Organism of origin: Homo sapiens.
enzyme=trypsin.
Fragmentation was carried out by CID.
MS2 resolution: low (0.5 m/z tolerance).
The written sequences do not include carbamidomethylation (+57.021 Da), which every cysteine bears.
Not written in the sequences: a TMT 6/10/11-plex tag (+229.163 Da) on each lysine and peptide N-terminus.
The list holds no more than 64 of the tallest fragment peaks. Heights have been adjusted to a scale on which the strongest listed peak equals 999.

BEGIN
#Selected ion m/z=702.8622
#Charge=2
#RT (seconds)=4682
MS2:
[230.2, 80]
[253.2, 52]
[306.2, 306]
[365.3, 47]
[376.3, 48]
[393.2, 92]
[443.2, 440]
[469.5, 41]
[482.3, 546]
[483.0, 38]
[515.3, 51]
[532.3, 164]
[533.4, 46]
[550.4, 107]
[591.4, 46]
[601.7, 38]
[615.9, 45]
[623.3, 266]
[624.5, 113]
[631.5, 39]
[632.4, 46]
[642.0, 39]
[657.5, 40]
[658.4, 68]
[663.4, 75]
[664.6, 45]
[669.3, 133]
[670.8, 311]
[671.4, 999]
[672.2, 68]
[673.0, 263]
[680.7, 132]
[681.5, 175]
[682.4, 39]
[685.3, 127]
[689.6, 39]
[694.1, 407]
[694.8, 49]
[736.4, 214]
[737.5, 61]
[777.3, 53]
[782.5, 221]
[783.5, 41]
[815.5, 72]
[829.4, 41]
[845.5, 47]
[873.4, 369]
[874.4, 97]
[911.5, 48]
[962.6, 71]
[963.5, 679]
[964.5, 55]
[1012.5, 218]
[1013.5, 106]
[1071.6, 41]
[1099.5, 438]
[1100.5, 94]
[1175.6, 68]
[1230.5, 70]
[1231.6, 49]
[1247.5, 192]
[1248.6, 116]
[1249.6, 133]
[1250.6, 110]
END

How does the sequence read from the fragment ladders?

Converting the precursor at m/z 702.8622 (2+) to neutral mass gives 1403.710 Da.

We read the y series from the C-terminus, starting from water plus a proton (19.018):
y2 306.2: +287.2 = a gap that fits M + R, or T + W (order open)
y4 532.3: +226.1 = a gap that fits E + P, or L/I + L/I (order open)
y5 669.3: +137.0 = H
y6 782.5: +113.2 = L/I
y7 911.5: +129.0 = E
y8 1012.5: +101.0 = T
From: last y ion; to: whole peptide (MH+); difference: 392.2 = Y with the terminal +229.16

With a proton (1.007) as the starting point, the b ladder from the N-terminus reads:
b1 393.2: +392.2 = Y with the terminal +229.16
b3 623.3: +230.1 = a gap that fits D + D, or E + T, or M + V (order open)
b4 736.4: +113.1 = L/I
b5 873.4: +137.0 = H
b7 1099.5: +226.1 = a gap that fits E + P, or L/I + L/I (order open)
b8 1230.5: +131.0 = M
From the last b ion to the whole peptide (MH+ - H2O): 156.2 = R

That gives YTELH{226.1}MR; these steps do not settle the rest. Any L could be I.

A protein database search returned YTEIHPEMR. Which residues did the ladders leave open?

Gap 226.1 -> PE (226.095)
The peptide's calculated mass is 1403.707 Da.

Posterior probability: 99%
Fragment ions:
* 306.2 = y2
* 365.3 = a1
* 393.2 = b1
* 515.3 = y4-NH3
* 532.3 = y4
* 533.4 = y4 iso1
* 550.4 = b7++
* 623.3 = b3
* 624.5 = b3 iso1
* 669.3 = y5
* 694.1 = precursor-H2O++
* 736.4 = b4
* 737.5 = b4 iso1
* 782.5 = y6
* 783.5 = y6 iso1
* 845.5 = a5
* 873.4 = b5
* 874.4 = b5 iso1
* 911.5 = y7
* 1012.5 = y8
* 1013.5 = y8 iso1
* 1071.6 = a7
* 1099.5 = b7
* 1100.5 = b7 iso1
* 1230.5 = b8
* 1231.6 = b8 iso1